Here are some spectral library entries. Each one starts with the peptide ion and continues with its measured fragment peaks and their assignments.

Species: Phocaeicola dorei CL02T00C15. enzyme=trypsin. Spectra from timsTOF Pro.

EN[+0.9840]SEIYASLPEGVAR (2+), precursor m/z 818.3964
271.16	0.15
286.14	0.24
378.70	0.18
402.25	0.28 <y4>
454.19	0.18
454.25	0.20
461.15	0.29 <b4>
495.25	0.16
506.24	0.15
511.25	0.25
521.27	0.15
532.25	0.16
543.25	0.16
547.25	0.29
556.22	0.20 <b5-H2O>
574.25	0.18 <b5>
605.30	0.23
618.33	0.25
619.29	0.15
621.84	0.16
627.83	0.19
628.34	0.63 <y6>
630.80	0.16
640.32	0.15
656.27	0.15
662.87	0.15
676.35	0.27
676.86	0.49
688.82	0.20
694.68	0.17
696.35	0.24 <y13++>
696.85	0.55
698.34	0.22
705.40	1.00
710.35	0.34
711.87	0.92
722.33	0.15
724.84	0.19
735.36	0.18
737.30	0.17 <b6>
741.44	0.28 <y7>
777.37	0.21
781.41	0.15
792.40	0.26
795.42	0.19
797.22	0.17
799.89	0.16
808.91	0.22
809.46	0.17
810.88	0.18
813.07	0.18
814.65	0.17
820.33	0.33
820.35	0.45
828.46	0.35 <y8>
899.50	0.51 <y9>
900.49	0.71
901.47	0.17
934.40	0.26
936.71	0.15
1020.54	0.22
1062.56	0.17 <y10>
1063.55	0.27
1063.56	0.22 <y10 isotope>
Match probability: 0.95

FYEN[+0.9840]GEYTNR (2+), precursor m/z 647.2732
265.12	0.05 <internal YT>
283.14	0.55 <a2>
289.16	0.03 <y2>
293.12	0.06
311.14	0.27 <b2>
314.17	0.11
390.21	0.12 <y3>
413.13	0.06
440.18	0.09 <b3>
456.23	0.03
465.17	0.04
474.20	0.03
475.24	0.05
476.24	0.04
483.20	0.04 <y8-H2O++>
484.73	0.03
492.21	0.09 <y8++>
496.25	0.03
498.20	0.03
524.24	0.03
528.27	0.03
533.26	0.04
533.73	0.03
541.77	0.03
546.76	0.03
547.75	0.04
547.79	0.03
548.27	0.04
553.27	0.31 <y4>
561.25	0.04
562.77	0.04
564.74	0.06 <y9-H2O++>
566.22	0.05
566.95	0.04
568.79	0.03
571.30	0.03
573.74	0.17 <y9++>
577.30	0.03
583.30	0.04
590.63	0.03
601.26	0.03
611.29	0.03
612.24	0.03
620.30	0.04
630.80	0.04
638.27	0.03 <precursor-H2O++>
638.74	0.05
638.79	0.04
639.31	0.07
640.34	0.04
649.31	0.07
649.35	0.09
682.32	0.07 <y5>
721.33	0.03 <y6-H2O>
739.33	0.33 <y6>
797.35	0.03
805.38	0.03
808.35	0.04
837.33	0.04 <y7-NH3>
838.42	0.03
854.36	0.96 <y7>
965.39	0.12 <y8-H2O>
983.40	1.00 <y8>
1146.47	0.10 <y9>
Match probability: 0.99